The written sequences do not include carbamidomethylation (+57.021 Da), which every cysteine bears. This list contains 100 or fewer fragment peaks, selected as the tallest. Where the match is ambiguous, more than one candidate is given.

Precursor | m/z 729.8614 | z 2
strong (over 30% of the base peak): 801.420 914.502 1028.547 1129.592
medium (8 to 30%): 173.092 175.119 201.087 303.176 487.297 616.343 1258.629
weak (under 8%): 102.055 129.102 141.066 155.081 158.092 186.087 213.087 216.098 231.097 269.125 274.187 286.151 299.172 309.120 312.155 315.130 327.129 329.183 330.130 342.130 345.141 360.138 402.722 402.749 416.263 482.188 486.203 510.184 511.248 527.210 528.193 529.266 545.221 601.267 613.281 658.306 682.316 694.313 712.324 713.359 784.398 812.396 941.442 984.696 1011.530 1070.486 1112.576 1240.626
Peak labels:
175.12,y_1 +R
303.18,y_2 +Q
416.26,y_3 +I
487.30,y_4 +A
616.34,y_5 +E
801.42,y_7 +AN
914.50,y_8 +L
1028.55,y_9 +N
1129.59,y_10 +T
1258.63,y_11 +E
201.09,b_2 +AE
330.13,b_3 +E
545.22,b_5 +TN
658.31,b_6 +L
158.09,y_1-NH3
286.15,y_2-NH3
713.36,y_6-NH3
784.40,y_7-NH3
1011.53,y_9-NH3
1112.58,y_10-NH3
1240.63,y_11-H2O
527.21,b_5-H2O
528.19,b_5-NH3
712.32,b_7-NH3
173.09,a_2
186.09,int AN
213.09,int ET-H2O
216.10,int TN
231.10,int ET
299.17,int NLA
315.13,int ANE
327.13,int ETN-H2O
329.18,int TNL
342.13,int EET-H2O
345.14,int ETN
360.14,int EET
102.06,Imm-E
Best match: AEETNLANEAIQR
How sure: 99%
Not ruled out: none found
Modifications: none; Chemical formula: C59H99N19O24; Precursor error: -1.9 ppm; Backbone bonds with an ion: 10 of 12; Measured neutral mass: 1457.708 Da

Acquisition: The sample derives from Schistosoma mansoni. Experimental condition: material: esophageal fragment of adult worm; time: adult, 45 days after mouse infection. enzyme=trypsin. The measurements were made on Q Exactive HF.